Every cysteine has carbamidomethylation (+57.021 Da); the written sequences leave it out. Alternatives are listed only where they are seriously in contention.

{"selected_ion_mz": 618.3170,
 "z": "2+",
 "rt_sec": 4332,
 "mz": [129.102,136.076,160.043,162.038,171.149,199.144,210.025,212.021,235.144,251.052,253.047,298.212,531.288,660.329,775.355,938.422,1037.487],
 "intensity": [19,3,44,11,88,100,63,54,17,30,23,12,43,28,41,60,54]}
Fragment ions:
y5+	531.288
y6+	660.329
y7+	775.355
y8+	938.422
y9+	1037.487
b2+	199.144
b3+	298.212
a2+	171.149
imm. Y	136.076
Peptide: VVVYDEPGTTR
Confidence: near certain
PTMs: none | Monoisotopic mass: 1234.6194 Da | Intensity explained: 62% | Cleavages seen: 5 of 10 | Protein: GTPase Der (der, Q88PJ3) | Residues: 218-228 | Species: Pseudomonas putida | Measured neutral mass: 1234.619 Da | Order not fixed by the main ion series: P7-R11

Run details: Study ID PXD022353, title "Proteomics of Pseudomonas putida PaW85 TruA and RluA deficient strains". The sample originates from Pseudomonas putida KT2440. Experimental condition: strain: PaW85 (KT2440 isogenic); material: whole cells; genotype: truA deletion; medium: M9 glucose + casamino acids; time: mid-log phase. Proteins were cut into peptides with trypsin. Instrument for these spectra: LTQ Orbitrap XL.